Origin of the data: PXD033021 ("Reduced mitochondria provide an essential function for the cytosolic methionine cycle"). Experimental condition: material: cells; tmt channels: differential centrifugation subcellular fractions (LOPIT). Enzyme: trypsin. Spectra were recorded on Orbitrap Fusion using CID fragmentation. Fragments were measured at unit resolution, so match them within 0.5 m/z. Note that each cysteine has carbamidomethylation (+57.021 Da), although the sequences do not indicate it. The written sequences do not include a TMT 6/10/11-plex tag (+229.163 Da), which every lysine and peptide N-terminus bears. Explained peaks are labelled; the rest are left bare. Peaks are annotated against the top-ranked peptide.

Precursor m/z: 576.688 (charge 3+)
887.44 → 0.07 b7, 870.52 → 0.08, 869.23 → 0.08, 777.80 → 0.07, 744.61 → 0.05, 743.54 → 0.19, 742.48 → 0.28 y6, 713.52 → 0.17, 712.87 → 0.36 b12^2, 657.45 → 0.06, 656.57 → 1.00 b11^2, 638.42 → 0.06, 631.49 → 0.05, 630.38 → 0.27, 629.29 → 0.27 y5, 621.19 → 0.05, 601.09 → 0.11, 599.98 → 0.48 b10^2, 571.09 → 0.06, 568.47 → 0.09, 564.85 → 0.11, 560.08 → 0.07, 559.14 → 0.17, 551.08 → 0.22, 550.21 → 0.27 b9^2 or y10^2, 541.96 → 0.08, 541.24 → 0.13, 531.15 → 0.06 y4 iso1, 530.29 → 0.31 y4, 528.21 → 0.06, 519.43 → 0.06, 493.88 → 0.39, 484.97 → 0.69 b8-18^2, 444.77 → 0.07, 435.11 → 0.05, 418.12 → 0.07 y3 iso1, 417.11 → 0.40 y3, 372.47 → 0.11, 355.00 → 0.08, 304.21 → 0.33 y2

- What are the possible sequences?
  LSAELGSVIVLLER (99%)

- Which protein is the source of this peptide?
  Vacuolar protein sorting-associated protein vps13 (PAPYR_9287, A0ABQ8UCD0), residues 1448 to 1461.

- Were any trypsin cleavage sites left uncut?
  Zero missed sites.

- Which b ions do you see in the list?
  b7, b10, b11 and b12.

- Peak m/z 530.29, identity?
  The peak at m/z 530.29 comes from y4, that is, the last 4 residues (LLER), charge 1+.